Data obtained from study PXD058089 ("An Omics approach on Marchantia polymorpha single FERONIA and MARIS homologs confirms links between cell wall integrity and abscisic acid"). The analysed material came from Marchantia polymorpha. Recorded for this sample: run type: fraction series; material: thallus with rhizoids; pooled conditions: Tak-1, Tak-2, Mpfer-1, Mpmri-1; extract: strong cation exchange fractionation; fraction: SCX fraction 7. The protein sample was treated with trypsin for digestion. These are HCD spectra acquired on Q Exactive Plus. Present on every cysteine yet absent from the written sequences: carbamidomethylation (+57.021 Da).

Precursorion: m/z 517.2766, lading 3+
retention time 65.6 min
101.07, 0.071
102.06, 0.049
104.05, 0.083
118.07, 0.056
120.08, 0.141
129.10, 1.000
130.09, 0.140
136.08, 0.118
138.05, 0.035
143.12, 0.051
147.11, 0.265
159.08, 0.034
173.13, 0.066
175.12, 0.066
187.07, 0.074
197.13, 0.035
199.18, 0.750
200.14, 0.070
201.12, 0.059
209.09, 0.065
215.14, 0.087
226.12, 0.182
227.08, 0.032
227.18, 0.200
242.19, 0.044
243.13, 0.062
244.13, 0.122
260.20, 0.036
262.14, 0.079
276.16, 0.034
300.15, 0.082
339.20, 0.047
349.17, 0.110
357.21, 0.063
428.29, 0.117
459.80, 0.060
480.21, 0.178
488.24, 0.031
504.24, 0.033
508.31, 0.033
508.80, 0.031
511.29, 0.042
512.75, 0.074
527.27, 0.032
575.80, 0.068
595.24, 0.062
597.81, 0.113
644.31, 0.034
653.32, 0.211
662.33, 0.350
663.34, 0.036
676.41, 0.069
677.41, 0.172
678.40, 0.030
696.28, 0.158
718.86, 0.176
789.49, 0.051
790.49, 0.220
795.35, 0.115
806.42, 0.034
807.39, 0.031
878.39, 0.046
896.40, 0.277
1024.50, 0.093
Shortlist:
1. IIEGLKTVTDMSDK | 0.99
Modified residues: none; Molecular formula: C66H116N16O24S; Error: +0.7 ppm; Matched intensity: 70%; Backbone bonds with an ion: 12 of 13; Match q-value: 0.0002; Taxon: Marchantia polymorpha; Residues the ladder does not order: G4-L5
Labelled peaks: 102.06 -> imm(E), 104.05 -> imm(M), 129.10 -> y1-H2O, 130.09 -> y1-NH3, 147.11 -> y1, 159.08 -> internal-EG-CO, 173.13 -> internal-TV-CO, 187.07 -> internal-EG, 199.18 -> a2, 201.12 -> internal-TV, 215.14 -> internal-IE-CO, 227.18 -> b2, 242.19 -> internal-LK, 243.13 -> internal-IE, 244.13 -> y2-H2O, 262.14 -> y2, 300.15 -> internal-IEG, 349.17 -> y3, 480.21 -> y4, 504.24 -> y9-NH3++, 512.75 -> y9++, 595.24 -> y5, 597.81 -> y11++, 653.32 -> y12-H2O++, 662.33 -> y12++, 696.28 -> y6, 718.86 -> y13++, 795.35 -> y7, 878.39 -> y8-H2O, 896.40 -> y8, 1024.50 -> y9
Another precursor seems to contribute: DKLTFPALK (2+, m/z 516.81): 260.20 -> y2, 357.21 -> b3, 428.29 -> y4, 676.41 -> y6, 789.49 -> y7